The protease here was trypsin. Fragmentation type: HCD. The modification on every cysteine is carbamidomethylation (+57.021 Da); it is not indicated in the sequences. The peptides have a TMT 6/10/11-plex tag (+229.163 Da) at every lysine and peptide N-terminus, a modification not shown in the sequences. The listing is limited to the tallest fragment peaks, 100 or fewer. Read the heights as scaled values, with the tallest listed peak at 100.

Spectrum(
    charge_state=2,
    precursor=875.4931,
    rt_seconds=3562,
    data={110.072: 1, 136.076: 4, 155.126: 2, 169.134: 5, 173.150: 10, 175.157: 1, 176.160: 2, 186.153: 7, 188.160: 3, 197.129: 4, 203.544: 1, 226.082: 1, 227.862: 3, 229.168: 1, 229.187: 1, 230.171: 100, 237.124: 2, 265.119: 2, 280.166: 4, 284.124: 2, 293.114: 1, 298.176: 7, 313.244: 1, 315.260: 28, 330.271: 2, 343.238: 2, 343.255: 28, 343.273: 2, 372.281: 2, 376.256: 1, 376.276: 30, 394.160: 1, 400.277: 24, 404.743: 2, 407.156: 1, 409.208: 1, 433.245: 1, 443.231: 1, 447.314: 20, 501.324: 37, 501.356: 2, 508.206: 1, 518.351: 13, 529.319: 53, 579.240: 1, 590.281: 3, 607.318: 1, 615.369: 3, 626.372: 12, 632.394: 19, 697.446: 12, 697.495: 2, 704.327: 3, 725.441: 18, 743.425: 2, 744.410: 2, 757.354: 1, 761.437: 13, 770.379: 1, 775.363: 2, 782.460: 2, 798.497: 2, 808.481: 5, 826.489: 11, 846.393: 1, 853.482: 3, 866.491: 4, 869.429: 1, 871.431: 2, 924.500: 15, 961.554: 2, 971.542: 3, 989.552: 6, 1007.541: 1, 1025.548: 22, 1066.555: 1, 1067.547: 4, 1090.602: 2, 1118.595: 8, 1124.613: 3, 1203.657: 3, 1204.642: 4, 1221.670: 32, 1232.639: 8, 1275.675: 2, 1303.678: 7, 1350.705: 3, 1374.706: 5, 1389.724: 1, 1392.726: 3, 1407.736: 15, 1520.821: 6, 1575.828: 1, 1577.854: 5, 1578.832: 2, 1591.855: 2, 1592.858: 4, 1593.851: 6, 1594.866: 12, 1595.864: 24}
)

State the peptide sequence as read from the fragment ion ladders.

In neutral form, the 2+ precursor at m/z 875.4931 has a mass of 1748.972 Da.

y ladder from the C-terminus, baseline water + proton = 19.018:
y1 376.276: +357.258 = K(+229.16)
y2 447.314: +71.038 = A
y3 518.351: +71.037 = A
y4 632.394: +114.043 = N
y5 761.437: +129.043 = E
y6 924.500: +163.063 = Y
y7 1025.548: +101.048 = T
y8 1124.613: +99.065 = V
y9 1221.670: +97.057 = P
y10 1350.705: +129.035 = E
y11 1407.736: +57.031 = G
MH+ exceeds the last y ion by 342.24, corresponding to L/I with the terminal +229.16

b series, read from the N-terminus, starting from a proton (1.007):
b1 343.255: +342.248 = L/I with the terminal +229.16
b2 400.277: +57.022 = G
b3 529.319: +129.042 = E
b4 626.372: +97.053 = P
b5 725.441: +99.069 = V
b6 826.489: +101.048 = T
b7 989.552: +163.063 = Y
b8 1118.595: +129.043 = E
b9 1232.639: +114.044 = N
b10 1303.678: +71.039 = A
b11 1374.706: +71.028 = A
What is left from the last b ion to MH+ less water: 357.26 = K(+229.16)

So the match is IGEPVTYENAAK, and its mass works out to 1748.971 Da. These steps cannot tell L from I.

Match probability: 0.99
Peak identities:
376.276  y1
447.314  y2
518.351  y3
632.394  y4
761.437  y5
924.500  y6
1025.548  y7
1124.613  y8
1221.670  y9
1350.705  y10
1407.736  y11
343.255  b1
400.277  b2
529.319  b3
626.372  b4
725.441  b5
826.489  b6
989.552  b7
1118.595  b8
1232.639  b9
1303.678  b10
1374.706  b11
615.369  y4-NH3
743.425  y5-H2O
744.410  y5-NH3
1007.541  y7-H2O
1203.657  y9-H2O
1204.642  y9-NH3
1389.724  y11-H2O
808.481  b6-H2O
971.542  b7-H2O
315.260  a1
372.281  a2
501.324  a3
697.446  a5
798.497  a6
961.554  a7
1090.602  a8
1275.675  a10
866.491  precursor-H2O^2
169.134  internal PV-CO
197.129  internal PV
237.124  internal TY-CO
265.119  internal TY
280.166  internal PVT-H2O
284.124  internal GEP
293.114  internal YE
298.176  internal PVT
394.160  internal TYE
407.156  internal YEN
508.206  internal TYEN
590.281  internal PVTYE
704.327  internal PVTYEN
136.076  imm. Y
230.171  cleaved tag